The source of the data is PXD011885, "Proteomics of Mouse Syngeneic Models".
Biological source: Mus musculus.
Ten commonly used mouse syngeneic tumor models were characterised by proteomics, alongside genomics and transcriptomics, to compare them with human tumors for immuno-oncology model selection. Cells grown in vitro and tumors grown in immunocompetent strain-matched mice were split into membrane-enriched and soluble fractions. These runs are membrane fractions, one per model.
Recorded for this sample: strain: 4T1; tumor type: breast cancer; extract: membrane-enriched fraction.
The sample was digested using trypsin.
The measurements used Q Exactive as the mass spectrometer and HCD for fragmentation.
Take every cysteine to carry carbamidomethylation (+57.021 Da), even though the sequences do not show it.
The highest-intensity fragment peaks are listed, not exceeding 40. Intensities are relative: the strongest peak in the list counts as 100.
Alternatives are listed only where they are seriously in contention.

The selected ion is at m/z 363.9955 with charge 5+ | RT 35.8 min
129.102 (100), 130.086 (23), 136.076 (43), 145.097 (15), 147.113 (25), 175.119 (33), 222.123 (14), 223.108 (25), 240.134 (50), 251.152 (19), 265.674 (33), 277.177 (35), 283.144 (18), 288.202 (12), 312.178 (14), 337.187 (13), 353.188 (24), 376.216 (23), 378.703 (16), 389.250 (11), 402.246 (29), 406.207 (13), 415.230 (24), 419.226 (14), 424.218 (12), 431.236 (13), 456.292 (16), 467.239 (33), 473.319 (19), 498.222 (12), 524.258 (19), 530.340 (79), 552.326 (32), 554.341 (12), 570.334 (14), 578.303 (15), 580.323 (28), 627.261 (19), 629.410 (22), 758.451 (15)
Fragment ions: y1 +K 147.113, y4 +GLR 473.319, y5 +G 530.340, y5++ 265.674, y6 +V 629.410, y7 +E 758.451, y1-H2O 129.102, y1-NH3 130.086, y4-NH3 456.292, b2-H2O 240.134, b3-H2O 337.187, b4-H2O 424.218
Ranked matches:
1) EKPSTEEEKEVGGLRK	strong
Precursor mass error: +2.0 ppm; Share of listed intensity explained: 41%; Cleavages seen: 5 of 15; Organism: Mus musculus